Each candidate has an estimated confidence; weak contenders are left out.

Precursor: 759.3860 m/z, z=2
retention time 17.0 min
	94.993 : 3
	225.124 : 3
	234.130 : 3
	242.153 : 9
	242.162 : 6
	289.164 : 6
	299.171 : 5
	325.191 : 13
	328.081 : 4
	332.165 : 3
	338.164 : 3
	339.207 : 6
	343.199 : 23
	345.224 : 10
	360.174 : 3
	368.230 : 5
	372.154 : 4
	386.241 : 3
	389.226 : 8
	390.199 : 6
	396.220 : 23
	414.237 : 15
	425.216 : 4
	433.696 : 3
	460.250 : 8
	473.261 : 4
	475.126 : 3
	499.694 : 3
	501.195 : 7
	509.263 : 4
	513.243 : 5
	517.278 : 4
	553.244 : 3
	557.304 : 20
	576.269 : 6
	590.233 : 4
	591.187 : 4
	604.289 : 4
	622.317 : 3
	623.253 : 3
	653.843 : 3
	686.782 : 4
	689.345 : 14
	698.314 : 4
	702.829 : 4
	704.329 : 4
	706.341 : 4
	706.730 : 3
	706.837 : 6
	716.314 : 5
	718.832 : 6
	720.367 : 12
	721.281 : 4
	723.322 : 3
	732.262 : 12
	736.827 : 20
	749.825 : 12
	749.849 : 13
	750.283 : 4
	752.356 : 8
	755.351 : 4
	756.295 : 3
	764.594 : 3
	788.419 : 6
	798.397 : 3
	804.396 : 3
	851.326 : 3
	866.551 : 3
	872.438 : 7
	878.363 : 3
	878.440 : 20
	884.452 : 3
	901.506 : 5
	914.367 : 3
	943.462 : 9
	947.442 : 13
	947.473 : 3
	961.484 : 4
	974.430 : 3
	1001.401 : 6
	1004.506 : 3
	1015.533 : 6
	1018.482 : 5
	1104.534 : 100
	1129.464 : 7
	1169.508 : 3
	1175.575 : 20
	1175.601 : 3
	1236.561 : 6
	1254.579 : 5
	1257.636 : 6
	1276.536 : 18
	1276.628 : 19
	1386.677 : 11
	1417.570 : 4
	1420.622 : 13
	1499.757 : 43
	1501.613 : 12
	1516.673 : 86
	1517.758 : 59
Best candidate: LQTAPEGTYPN(deam)GIR (99%)
Elemental formula: C66H104N18O23
Precursor mass error: +3.5 ppm
Intensity explained: 42%
Backbone bonds with an ion: 9 of 13
Order not shown by the fragments: P5-E6, G7-T8, G12-R14
Annotated peaks:
b2-NH3+	225.12
b2+	242.15
b3-H2O+	325.19
b3+	343.20
y3+	345.22
a4+	386.24
b4-H2O+	396.22
b4+	414.24
y4+	460.25
y5+	557.30
b6-H2O+	622.32
y13++	702.83
y6+	720.37
b8+	798.40
y7-NH3+	804.40
y8+	878.44
b9-H2O+	943.46
y10+	1104.53
y11+	1175.58
y12+	1276.63
y13-H2O+	1386.68
precursor+	1517.76

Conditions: Proteins were proteolysed with trypsin. MS instrument: timsTOF Pro.